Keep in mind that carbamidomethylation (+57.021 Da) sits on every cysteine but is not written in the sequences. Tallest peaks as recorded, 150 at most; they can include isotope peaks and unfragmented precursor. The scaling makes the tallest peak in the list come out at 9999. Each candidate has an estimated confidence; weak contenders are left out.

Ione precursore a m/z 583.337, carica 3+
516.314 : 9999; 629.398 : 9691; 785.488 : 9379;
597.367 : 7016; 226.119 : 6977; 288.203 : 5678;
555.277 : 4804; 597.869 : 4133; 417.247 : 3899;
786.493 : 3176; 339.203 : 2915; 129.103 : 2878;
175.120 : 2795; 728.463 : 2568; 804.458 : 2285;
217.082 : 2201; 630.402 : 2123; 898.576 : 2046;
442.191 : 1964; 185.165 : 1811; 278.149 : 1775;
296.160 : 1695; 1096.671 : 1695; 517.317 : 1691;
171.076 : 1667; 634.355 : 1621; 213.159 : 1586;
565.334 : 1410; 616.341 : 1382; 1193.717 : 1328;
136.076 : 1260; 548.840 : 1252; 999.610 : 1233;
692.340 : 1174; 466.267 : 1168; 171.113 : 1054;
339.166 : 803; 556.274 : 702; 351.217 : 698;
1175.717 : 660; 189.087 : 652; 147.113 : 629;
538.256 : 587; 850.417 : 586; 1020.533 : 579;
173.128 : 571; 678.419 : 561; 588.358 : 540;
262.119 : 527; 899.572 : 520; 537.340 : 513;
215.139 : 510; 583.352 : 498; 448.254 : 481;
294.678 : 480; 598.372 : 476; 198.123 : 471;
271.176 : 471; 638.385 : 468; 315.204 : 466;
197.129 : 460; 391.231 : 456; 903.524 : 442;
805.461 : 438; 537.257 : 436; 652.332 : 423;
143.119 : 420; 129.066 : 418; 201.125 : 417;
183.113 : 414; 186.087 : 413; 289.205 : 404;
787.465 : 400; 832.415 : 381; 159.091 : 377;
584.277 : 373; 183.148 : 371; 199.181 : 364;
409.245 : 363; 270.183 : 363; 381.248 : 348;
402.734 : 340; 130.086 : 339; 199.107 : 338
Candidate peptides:
* TDPQLPPTLGVLVELR, 0.99
Chemical formula: C79H134N20O24
Explained intensity: 82%
Bond coverage: 13 of 15
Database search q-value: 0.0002
Source protein: Elongation factor Ts (tsf, Q0RDQ5)
Measured neutral mass: 1746.989 Da
Stretches of unproven order: T1-D2, P3-Q4
Explained peaks: 143.119 int(LG-CO), 171.113 int(LG), 175.120 y1, 185.165 int(VL-CO), 189.087 a2, 197.129 int(TL-H2O), 198.123 int(PQ-CO), 199.107 int(PT), 213.159 int(VL), 215.139 int(TL), 217.082 b2, 226.119 int(PQ), 270.183 int(LGV), 271.176 y2-NH3, 278.149 int(PPT-H2O), 288.203 y2, 289.205 y2 isotope, 296.160 int(PPT), 315.204 y5²⁺, 339.203 int(PQL), 409.245 int(LPPT), 417.247 y3, 442.191 b4, 466.267 int(PPTLG), 516.314 y4, 517.317 y4 isotope, 538.256 b5-NH3, 548.840 y10²⁺, 555.277 b5, 565.334 int(PPTLGV), 588.358 y11-H2O²⁺, 597.367 y11²⁺, 597.869 y11²⁺ isotope, 598.372 y11²⁺ 2nd isotope, 629.398 y5, 630.402 y5 isotope, 634.355 int(PQLPPT), 652.332 b6, 728.463 y6, 785.488 y7, 786.493 y7 isotope, 832.415 b8-H2O, 898.576 y8, 899.572 y8 isotope, 999.610 y9, 1020.533 b10, 1096.671 y10, 1175.717 y11-H2O, 1193.717 y11

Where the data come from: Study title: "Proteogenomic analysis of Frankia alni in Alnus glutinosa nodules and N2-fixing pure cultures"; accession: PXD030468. Biological source: Frankia alni. Conditions of this sample: strain: ACN14a. Protease for the digest: trypsin. The instrument was Q Exactive HF.